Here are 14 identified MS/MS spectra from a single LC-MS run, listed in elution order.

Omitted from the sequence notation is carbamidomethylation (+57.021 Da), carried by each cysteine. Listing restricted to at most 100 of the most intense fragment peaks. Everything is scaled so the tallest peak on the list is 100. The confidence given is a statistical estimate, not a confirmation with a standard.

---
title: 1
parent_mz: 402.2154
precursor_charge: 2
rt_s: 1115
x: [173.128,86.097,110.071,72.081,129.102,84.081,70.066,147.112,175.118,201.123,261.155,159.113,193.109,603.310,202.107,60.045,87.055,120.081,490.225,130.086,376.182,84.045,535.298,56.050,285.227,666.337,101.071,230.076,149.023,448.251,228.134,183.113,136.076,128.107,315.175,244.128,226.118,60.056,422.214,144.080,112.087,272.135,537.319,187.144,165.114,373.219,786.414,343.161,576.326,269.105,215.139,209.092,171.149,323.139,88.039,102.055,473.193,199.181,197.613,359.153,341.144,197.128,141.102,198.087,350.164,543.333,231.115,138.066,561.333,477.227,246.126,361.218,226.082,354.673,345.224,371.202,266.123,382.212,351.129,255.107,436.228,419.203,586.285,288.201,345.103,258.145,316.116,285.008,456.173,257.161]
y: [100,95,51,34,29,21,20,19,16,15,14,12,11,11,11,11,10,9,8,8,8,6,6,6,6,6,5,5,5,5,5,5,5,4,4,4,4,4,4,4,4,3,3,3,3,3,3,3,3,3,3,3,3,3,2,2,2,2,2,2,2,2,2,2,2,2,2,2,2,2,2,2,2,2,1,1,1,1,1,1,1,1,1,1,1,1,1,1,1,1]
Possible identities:
* SLLNDNK (confidence 0.95)
Monoisotopic mass: 802.4185 Da; Share of listed intensity explained: 53%; Cleavages seen: 5 of 6
Fragment ions: 60.045 a(1) | 84.081 immonium K-NH3 | 86.097 immonium L/I | 87.055 immonium N | 88.039 immonium D | 129.102 y(1)-H2O | 130.086 y(1)-NH3 | 147.112 y(1) | 173.128 a(2) | 183.113 b(2)-H2O | 201.123 b(2) | 228.134 LN internal | 230.076 ND internal | 244.128 y(2)-NH3 | 261.155 y(2) | 343.161 LND internal | 359.153 y(3)-NH3 | 376.182 y(3) | 490.225 y(4) | 586.285 y(5)-NH3 | 603.310 y(5)

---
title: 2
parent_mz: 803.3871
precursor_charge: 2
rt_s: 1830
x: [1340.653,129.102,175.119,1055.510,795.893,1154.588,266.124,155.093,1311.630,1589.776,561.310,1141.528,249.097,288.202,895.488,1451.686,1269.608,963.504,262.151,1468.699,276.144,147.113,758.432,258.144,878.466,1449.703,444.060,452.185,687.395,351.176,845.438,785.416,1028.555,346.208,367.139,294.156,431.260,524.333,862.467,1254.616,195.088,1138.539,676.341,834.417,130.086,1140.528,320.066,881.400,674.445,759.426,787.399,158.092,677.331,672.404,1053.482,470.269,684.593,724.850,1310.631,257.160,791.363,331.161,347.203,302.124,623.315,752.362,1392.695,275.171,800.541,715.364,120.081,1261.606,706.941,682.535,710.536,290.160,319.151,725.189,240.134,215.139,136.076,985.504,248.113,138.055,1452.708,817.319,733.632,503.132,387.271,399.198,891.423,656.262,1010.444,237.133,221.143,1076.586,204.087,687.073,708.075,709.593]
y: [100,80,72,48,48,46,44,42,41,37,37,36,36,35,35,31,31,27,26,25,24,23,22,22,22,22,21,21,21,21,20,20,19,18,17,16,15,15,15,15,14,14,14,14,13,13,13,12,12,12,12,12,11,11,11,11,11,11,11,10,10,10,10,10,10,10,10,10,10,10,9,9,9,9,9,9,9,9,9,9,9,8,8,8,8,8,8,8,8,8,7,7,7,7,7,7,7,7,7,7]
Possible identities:
* HQADVCHAYHVLR (confidence 0.99)
Monoisotopic mass: 1604.7630 Da; Share of listed intensity explained: 35%; Cleavages seen: 12 of 12
Fragment ions: 136.076 immonium Y | 158.092 y(1)-NH3 | 175.119 y(1) | 248.113 b(2)-H2O | 249.097 b(2)-NH3 | 266.124 b(2) | 288.202 y(2) | 319.151 b(3)-H2O | 387.271 y(3) | 452.185 b(4) | 524.333 y(4) | 687.395 y(5) | 758.432 y(6) | 878.466 y(7)-NH3 | 895.488 y(7) | 1055.510 y(8) | 1154.588 y(9) | 1269.608 y(10) | 1340.653 y(11) | 1451.686 y(12)-NH3 | 1468.699 y(12)

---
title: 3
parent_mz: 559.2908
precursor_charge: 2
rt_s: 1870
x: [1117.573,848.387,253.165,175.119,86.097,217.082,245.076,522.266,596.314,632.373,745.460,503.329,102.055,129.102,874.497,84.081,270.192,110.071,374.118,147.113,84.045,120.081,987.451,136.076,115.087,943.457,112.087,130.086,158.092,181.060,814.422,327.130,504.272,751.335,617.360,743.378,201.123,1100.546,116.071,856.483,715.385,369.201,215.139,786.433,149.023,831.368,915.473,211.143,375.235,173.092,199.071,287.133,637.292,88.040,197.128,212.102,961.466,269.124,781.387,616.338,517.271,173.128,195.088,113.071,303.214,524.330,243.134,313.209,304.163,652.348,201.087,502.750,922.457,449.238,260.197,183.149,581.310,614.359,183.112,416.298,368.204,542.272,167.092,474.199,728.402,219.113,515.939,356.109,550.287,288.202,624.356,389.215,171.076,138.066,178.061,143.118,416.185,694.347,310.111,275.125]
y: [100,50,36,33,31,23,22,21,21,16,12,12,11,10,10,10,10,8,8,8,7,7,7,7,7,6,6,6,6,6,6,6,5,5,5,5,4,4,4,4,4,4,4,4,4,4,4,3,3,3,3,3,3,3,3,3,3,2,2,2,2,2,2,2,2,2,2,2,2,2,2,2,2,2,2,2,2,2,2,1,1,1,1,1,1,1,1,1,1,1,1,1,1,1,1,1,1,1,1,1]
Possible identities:
* LRPNDFAER (confidence 0.99)
Monoisotopic mass: 1116.5676 Da; Share of listed intensity explained: 57%; Cleavages seen: 8 of 8
Fragment ions: 84.045 immonium E-H2O | 86.097 immonium L/I | 88.040 immonium D | 102.055 immonium E | 112.087 immonium R-NH3 | 120.081 immonium F | 158.092 y(1)-NH3 | 175.119 y(1) | 253.165 b(2)-NH3 | 270.192 b(2) | 287.133 y(2)-NH3 | 304.163 y(2) | 327.130 PND internal | 368.204 RPN internal | 416.185 y(7)-NH3++ | 474.199 PNDF internal | 502.750 y(8)++ | 522.266 y(4) | 550.287 prec-H2O++ | 596.314 b(5) | 637.292 y(5) | 715.385 a(6) | 743.378 b(6) | 751.335 y(6) | 814.422 b(7) | 831.368 y(7)-NH3 | 848.387 y(7) | 943.457 b(8) | 1117.573 prec

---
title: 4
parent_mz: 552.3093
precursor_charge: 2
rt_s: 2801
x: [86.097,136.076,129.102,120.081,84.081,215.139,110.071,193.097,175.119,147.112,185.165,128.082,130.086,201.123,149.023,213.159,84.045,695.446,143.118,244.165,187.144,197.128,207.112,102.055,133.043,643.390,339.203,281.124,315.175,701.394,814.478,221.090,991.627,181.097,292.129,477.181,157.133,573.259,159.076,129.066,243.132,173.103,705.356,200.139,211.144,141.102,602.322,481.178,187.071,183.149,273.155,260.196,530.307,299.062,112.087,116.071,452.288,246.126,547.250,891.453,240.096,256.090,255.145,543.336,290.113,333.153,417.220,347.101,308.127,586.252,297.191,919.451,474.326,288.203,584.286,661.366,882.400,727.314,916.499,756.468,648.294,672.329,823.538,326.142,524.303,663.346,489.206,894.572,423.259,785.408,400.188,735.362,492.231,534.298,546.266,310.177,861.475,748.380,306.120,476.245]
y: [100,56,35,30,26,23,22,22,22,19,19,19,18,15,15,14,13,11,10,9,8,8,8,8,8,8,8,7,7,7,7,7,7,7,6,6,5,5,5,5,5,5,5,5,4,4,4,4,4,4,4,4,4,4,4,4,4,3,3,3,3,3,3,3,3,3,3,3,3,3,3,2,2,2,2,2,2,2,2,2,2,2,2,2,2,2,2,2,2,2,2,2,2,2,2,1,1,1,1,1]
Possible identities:
* ELLSHTYIK (confidence 0.98)
Monoisotopic mass: 1102.6023 Da; Share of listed intensity explained: 43%; Cleavages seen: 6 of 8
Fragment ions: 84.045 immonium E-H2O | 84.081 immonium K-NH3 | 86.097 immonium L/I | 102.055 a(1) | 110.071 immonium H | 129.102 y(1)-H2O | 130.086 y(1)-NH3 | 136.076 immonium Y | 147.112 y(1) | 215.139 a(2) | 243.132 b(2) | 260.196 y(2) | 326.142 SHT internal | 423.259 y(3) | 489.206 SHTY internal | 524.303 y(4) | 661.366 y(5) | 663.346 b(6)-H2O | 861.475 y(7)

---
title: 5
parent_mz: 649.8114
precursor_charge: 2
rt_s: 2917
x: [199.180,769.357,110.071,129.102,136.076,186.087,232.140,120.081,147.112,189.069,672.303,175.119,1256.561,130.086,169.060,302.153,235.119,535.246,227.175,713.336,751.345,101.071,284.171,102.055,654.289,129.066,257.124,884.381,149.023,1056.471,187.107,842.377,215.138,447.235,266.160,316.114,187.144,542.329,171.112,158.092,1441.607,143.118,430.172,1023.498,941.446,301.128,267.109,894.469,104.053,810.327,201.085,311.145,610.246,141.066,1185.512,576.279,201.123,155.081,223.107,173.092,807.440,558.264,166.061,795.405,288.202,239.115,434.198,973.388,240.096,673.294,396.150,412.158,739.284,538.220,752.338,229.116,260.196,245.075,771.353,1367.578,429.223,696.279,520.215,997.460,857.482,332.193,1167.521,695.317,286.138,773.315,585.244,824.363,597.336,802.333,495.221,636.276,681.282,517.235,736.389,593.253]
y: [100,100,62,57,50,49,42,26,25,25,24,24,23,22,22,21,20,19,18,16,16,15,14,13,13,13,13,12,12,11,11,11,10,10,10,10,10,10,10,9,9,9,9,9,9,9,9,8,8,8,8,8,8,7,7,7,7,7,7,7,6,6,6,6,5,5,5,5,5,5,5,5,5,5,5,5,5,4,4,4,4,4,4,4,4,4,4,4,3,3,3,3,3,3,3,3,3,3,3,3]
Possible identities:
* MGLLDPHTSDGR (confidence 0.99)
Monoisotopic mass: 1297.6085 Da; Share of listed intensity explained: 30%; Cleavages seen: 9 of 11
Fragment ions: 104.053 immonium M | 110.071 immonium H | 158.092 y(1)-NH3 | 175.119 y(1) | 189.069 b(2) | 232.140 y(2) | 302.153 b(3) | 434.198 y(4) | 517.235 y(5)-H2O | 535.246 y(5) | 654.289 y(6)-H2O | 672.303 y(6) | 751.345 y(7)-H2O | 752.338 y(7)-NH3 | 769.357 y(7) | 884.381 y(8) | 997.460 y(9)

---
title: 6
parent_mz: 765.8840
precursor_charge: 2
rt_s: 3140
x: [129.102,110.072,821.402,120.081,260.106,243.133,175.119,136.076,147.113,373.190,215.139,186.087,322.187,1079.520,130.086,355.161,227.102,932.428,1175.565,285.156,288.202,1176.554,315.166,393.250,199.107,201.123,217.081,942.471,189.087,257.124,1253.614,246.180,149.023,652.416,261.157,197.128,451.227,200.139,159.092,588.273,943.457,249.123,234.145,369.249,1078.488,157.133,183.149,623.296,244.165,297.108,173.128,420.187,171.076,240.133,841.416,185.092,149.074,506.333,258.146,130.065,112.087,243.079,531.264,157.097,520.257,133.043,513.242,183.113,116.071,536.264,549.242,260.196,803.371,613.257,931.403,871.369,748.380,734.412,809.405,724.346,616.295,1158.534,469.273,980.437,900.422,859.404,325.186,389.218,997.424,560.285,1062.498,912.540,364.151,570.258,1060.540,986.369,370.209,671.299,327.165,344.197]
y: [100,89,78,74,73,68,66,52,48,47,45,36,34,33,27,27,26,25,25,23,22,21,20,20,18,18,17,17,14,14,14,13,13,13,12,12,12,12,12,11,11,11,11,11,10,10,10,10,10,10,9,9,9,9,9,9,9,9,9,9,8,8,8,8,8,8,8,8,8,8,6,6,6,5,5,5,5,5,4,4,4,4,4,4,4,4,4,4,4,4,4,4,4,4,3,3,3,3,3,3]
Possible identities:
* IEIPEQPTSSSQSK (confidence 0.99)
Monoisotopic mass: 1529.7573 Da; Share of listed intensity explained: 30%; Cleavages seen: 9 of 13
Fragment ions: 129.102 y(1)-H2O | 130.086 y(1)-NH3 | 147.113 y(1) | 215.139 a(2) | 234.145 y(2) | 243.133 b(2) | 327.165 QPT internal | 344.197 y(3)-H2O | 355.161 PEQ internal | 536.264 y(5) | 588.273 y(11)++ | 623.296 y(6) | 724.346 y(7) | 821.402 y(8) | 932.428 y(9)-NH3 | 1078.488 y(10) | 1158.534 y(11)-NH3 | 1175.565 y(11)

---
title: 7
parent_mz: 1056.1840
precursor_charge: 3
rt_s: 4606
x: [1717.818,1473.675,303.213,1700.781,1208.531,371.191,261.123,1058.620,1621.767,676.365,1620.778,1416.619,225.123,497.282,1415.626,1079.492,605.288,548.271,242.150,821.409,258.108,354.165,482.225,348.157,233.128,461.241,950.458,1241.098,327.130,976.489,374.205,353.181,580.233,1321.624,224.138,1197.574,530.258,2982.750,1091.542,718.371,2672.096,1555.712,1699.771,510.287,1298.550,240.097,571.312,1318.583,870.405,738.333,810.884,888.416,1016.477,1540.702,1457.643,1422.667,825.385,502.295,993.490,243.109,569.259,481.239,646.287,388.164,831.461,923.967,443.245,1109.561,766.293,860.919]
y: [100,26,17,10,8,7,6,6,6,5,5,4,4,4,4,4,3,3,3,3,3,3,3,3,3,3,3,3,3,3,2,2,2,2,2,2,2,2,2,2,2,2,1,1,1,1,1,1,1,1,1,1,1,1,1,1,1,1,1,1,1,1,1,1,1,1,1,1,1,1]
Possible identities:
* QLEQSTSPYLSSKPPTTIEEENTTSDKR (confidence 0.90)
Monoisotopic mass: 3165.5313 Da; Share of listed intensity explained: 67%; Cleavages seen: 11 of 27
Fragment ions: 224.138 b(2)-H2O | 225.123 b(2)-NH3 | 233.128 PY-CO internal | 240.097 EQ-H2O internal | 242.150 b(2) | 258.108 EQ internal | 261.123 PY internal | 303.213 y(2) | 348.157 SPY internal | 353.181 b(3)-H2O | 354.165 b(3)-NH3 | 371.191 b(3) | 374.205 PYL internal | 461.241 SPYL internal | 481.239 b(4)-H2O | 482.225 b(4)-NH3 | 548.271 PYLSS internal | 569.259 b(5)-NH3 | 676.365 PYLSSK internal | 810.884 y(14)++ | 821.409 y(7) | 950.458 y(8) | 1079.492 y(9) | 1208.531 y(10) | 1321.624 b(12) | 1422.667 y(12) | 1620.778 y(14) | 1700.781 y(15)-NH3 | 1717.818 y(15)

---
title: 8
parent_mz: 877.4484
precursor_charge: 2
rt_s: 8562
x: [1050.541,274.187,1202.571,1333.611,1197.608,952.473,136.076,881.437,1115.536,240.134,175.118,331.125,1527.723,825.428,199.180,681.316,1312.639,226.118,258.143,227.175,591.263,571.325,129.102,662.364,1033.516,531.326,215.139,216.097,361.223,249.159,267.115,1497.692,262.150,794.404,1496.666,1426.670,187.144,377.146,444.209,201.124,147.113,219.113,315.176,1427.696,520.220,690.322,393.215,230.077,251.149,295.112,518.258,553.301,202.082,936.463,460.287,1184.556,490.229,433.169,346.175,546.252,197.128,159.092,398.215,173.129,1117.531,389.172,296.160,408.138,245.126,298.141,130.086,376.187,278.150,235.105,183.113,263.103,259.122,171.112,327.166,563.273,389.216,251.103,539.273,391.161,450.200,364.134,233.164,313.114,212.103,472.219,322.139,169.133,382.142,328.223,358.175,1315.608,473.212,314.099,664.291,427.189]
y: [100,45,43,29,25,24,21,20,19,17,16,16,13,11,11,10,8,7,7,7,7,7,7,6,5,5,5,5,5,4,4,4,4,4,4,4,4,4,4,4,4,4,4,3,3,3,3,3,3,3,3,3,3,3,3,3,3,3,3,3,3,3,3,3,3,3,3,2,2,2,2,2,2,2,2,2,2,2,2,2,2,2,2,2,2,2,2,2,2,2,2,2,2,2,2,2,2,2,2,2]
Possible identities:
* ILTNDFPQYMAVVSR (confidence 0.99)
Monoisotopic mass: 1752.8869 Da; Share of listed intensity explained: 41%; Cleavages seen: 12 of 14
Fragment ions: 136.076 immonium Y | 175.118 y(1) | 199.180 a(2) | 227.175 b(2) | 245.126 y(2)-NH3 | 262.150 y(2) | 313.114 TND-H2O internal | 328.223 b(3) | 331.125 TND internal | 361.223 y(3) | 377.146 NDF internal | 444.209 LTND internal | 460.287 y(4) | 520.220 PQYM internal | 531.326 y(5) | 591.263 PQYMA internal | 662.364 y(6) | 825.428 y(7) | 936.463 y(8)-NH3 | 1033.516 y(9)-NH3 | 1050.541 y(9) | 1197.608 y(10) | 1312.639 y(11) | 1426.670 y(12) | 1527.723 y(13)
Likely also present: GSLYMSYASIYEDVR, charge 2, m/z 877.41; its peaks: 258.143 b(3) | 274.187 y(2) | 389.216 y(3) | 518.258 y(4) | 681.316 y(5) | 794.404 y(6) | 881.437 y(7) | 952.473 y(8) | 1115.536 y(9) | 1202.571 y(10) | 1333.611 y(11) | 1496.666 y(12)

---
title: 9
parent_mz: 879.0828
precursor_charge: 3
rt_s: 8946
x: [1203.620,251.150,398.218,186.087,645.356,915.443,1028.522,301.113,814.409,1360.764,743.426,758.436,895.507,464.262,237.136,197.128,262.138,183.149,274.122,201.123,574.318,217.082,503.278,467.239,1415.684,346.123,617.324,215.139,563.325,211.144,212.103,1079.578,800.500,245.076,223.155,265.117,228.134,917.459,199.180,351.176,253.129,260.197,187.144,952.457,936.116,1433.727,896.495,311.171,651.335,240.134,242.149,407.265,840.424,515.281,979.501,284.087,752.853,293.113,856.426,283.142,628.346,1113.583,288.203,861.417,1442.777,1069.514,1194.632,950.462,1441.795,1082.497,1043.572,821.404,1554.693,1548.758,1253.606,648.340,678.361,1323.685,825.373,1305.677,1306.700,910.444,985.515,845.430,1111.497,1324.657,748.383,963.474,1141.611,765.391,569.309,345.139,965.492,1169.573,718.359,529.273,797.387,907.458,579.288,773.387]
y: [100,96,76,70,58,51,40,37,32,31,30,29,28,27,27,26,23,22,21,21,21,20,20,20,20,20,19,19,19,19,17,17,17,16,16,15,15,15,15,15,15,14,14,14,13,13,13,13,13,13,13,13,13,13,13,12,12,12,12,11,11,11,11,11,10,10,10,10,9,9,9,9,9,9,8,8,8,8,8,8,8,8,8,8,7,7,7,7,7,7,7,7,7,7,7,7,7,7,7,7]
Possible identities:
* VHNLVDSADEDGNQLITYDEFLK (confidence 0.90)
Monoisotopic mass: 2634.2449 Da; Share of listed intensity explained: 15%; Cleavages seen: 13 of 22
Fragment ions: 237.136 b(2) | 260.197 y(2) | 351.176 b(3) | 407.265 y(3) | 464.262 b(4) | 563.325 b(5) | 651.335 y(5) | 678.361 b(6) | 765.391 b(7) | 814.409 y(6) | 915.443 y(7) | 1028.522 y(8) | 1141.611 y(9)

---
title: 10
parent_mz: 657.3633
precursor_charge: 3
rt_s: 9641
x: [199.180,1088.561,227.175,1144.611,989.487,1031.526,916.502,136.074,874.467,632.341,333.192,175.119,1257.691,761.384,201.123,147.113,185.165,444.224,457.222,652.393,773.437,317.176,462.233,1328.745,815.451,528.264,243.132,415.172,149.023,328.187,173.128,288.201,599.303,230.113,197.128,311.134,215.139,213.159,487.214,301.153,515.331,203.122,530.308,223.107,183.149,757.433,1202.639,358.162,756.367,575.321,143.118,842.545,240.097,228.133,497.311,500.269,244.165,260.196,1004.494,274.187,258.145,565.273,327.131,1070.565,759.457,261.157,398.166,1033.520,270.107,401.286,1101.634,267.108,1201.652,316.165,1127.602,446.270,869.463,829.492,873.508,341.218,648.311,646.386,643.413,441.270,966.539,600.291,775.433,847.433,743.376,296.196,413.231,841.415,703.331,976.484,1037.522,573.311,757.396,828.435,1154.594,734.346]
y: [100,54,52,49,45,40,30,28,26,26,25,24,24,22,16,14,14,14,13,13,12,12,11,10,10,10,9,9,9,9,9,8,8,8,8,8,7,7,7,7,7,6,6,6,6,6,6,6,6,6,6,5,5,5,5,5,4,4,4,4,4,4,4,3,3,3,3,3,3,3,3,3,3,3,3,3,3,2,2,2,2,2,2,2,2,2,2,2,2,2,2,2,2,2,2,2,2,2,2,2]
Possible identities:
* LIADTQALLDTYHNLIR (confidence 0.99)
Monoisotopic mass: 1969.0633 Da; Share of listed intensity explained: 41%; Cleavages seen: 12 of 16
Fragment ions: 136.074 immonium Y | 175.119 y(1) | 199.180 a(2) | 227.175 b(2) | 288.201 y(2) | 301.153 TQA internal | 341.218 NLI internal | 401.286 y(3) | 415.172 YHN internal | 515.331 y(4) | 652.393 y(5) | 815.451 y(6) | 916.502 y(7) | 1031.526 y(8) | 1144.611 y(9) | 1257.691 y(10) | 1328.745 y(11)

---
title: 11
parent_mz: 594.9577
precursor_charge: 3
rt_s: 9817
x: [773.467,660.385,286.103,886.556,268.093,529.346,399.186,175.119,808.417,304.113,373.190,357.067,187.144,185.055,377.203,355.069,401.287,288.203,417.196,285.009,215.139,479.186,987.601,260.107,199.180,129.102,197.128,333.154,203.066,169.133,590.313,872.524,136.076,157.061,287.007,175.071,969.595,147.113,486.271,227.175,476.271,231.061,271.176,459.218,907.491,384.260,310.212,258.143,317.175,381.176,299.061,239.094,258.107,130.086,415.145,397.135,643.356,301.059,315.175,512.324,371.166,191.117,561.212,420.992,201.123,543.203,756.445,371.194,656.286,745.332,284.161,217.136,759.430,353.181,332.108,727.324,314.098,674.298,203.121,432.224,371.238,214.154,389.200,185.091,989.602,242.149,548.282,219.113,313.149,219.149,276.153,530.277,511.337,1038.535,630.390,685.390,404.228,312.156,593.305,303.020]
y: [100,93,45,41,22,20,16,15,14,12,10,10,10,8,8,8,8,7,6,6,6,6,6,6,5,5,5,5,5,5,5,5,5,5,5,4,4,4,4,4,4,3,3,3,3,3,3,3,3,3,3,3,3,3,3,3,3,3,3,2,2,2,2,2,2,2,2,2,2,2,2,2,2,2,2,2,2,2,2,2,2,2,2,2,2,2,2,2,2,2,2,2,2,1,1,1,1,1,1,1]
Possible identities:
* DDTTQIAMVFANVTEK (confidence 0.90)
Monoisotopic mass: 1781.8506 Da; Share of listed intensity explained: 13%; Cleavages seen: 12 of 15
Fragment ions: 129.102 y(1)-H2O | 130.086 y(1)-NH3 | 147.113 y(1) | 203.066 a(2) | 231.061 b(2) | 258.143 y(2)-H2O | 276.153 y(2) | 304.113 a(3) | 314.098 b(3)-H2O | 332.108 b(3) | 377.203 y(3) | 415.145 b(4)-H2O | 476.271 y(4) | 543.203 b(5)-H2O | 561.212 b(5) | 590.313 y(5) | 656.286 b(6)-H2O | 674.298 b(6) | 727.324 b(7)-H2O | 745.332 b(7) | 808.417 y(7) | 907.491 y(8) | 1038.535 y(9)

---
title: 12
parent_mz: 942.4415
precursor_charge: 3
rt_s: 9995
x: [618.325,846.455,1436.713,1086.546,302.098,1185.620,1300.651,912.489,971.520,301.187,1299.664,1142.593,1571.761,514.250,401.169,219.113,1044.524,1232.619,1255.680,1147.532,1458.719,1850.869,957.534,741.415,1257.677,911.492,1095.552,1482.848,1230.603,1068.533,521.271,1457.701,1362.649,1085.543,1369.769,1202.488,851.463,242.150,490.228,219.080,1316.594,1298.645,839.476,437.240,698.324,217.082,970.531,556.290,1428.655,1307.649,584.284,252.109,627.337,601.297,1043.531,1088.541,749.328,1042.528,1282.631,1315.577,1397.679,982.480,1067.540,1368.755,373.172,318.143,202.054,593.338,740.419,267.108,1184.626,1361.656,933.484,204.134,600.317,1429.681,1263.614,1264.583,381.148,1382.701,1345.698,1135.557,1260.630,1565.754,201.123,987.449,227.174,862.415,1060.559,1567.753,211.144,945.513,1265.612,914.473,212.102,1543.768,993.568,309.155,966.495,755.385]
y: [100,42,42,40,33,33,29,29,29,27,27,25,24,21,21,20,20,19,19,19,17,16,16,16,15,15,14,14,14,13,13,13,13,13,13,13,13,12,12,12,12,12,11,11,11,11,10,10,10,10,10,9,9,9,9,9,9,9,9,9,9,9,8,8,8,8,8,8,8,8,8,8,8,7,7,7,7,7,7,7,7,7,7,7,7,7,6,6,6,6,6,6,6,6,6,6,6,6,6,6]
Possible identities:
* SETEFHDINEIIHLGDIIGCSGSPGK (confidence 0.90)
Monoisotopic mass: 2824.3338 Da; Share of listed intensity explained: 12%; Cleavages seen: 12 of 25
Fragment ions: 204.134 y(2) | 217.082 b(2) | 301.187 y(3) | 749.328 y(8) | 862.415 y(9) | 982.480 b(17)++ | 1067.540 b(19)++ | 1147.532 y(12) | 1202.488 b(10) | 1260.630 y(13) | 1315.577 b(11) | 1397.679 y(14) | 1428.655 b(12) | 1850.869 b(16)
Likely also present: DADVLIIVMPHQFLNR, charge 2, m/z 941.01; its peaks: 302.098 b(3) | 401.169 b(4) | 514.250 b(5) | 627.337 b(6) | 740.419 b(7) | 970.531 b(9) | 1042.528 y(8)

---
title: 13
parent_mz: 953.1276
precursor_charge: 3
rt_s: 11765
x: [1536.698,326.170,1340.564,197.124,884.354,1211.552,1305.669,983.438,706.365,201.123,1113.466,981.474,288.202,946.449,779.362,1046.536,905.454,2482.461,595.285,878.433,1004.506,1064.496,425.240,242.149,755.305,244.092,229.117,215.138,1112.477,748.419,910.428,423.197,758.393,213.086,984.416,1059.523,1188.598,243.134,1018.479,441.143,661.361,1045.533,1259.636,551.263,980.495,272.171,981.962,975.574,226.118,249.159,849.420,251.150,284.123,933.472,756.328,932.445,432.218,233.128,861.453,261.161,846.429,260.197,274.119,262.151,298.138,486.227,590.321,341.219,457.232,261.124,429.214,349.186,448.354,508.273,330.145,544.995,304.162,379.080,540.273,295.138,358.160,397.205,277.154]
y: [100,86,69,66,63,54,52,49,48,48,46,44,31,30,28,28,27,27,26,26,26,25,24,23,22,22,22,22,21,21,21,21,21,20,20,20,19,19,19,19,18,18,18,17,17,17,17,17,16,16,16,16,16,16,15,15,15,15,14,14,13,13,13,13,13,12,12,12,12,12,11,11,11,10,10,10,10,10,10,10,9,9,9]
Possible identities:
* M(+15.99)GIPGGTQGFIFVPVEVEVECYGAER (confidence 0.85)
Monoisotopic mass: 2856.3463 Da; Share of listed intensity explained: 29%; Cleavages seen: 10 of 25
Fragment ions: 304.162 y(2) | 326.170 PVE internal | 358.160 EVE internal | 425.240 VPVE internal | 432.218 y(4) | 457.232 VEVE internal | 595.285 y(5) | 755.305 y(6) | 884.354 y(7) | 983.438 y(8) | 1112.477 y(9) | 1211.552 y(10) | 1340.564 y(11) | 1536.698 y(13)

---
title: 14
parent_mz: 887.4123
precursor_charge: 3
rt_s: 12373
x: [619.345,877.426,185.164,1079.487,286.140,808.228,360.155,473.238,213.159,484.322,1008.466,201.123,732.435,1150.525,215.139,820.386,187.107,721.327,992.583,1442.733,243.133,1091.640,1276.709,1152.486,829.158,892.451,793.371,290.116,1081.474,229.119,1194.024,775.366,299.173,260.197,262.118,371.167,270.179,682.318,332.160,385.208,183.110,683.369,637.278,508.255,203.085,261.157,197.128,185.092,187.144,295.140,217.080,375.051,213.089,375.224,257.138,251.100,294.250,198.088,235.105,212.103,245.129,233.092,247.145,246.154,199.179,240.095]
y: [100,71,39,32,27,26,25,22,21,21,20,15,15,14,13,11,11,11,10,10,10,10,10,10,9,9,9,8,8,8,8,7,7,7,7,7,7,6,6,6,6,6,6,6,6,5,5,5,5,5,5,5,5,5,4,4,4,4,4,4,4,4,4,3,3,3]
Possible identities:
* SVTDSDVDNFAIVFAAMGVNMETAR (confidence 0.90)
Monoisotopic mass: 2659.2258 Da; Share of listed intensity explained: 23%; Cleavages seen: 8 of 24
Fragment ions: 187.107 b(2) | 246.154 y(2) | 295.140 y(5)-H2O++ | 721.327 y(6) | 820.386 y(7) | 877.426 y(8) | 1008.466 y(9) | 1079.487 y(10) | 1150.525 y(11)
Likely also present: VIGDLGQVLFLPFDLK, charge 2, m/z 887.51; its peaks: 213.159 b(2) | 260.197 y(2) | 270.179 b(3) | 375.224 y(3) | 385.208 b(4) | 619.345 y(5) | 683.369 b(7) | 992.583 y(8) | 1091.640 y(9)

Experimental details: Sample: Schistosoma mansoni. The study maps the proteins of the esophagus and gut of adult Schistosoma mansoni to find vaccine candidates targeted by protective immunity. Dissected esophageal fragments and male heads were compared by shotgun proteomics with the posterior third of the male body, used as a reference proteome for relative quantification. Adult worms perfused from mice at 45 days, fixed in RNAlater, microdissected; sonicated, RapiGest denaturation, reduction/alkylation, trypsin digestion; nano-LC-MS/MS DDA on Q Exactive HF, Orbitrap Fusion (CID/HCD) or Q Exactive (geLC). Experimental condition: material: male head; time: adult, 45 days after mouse infection; sex: male. The digestion used trypsin.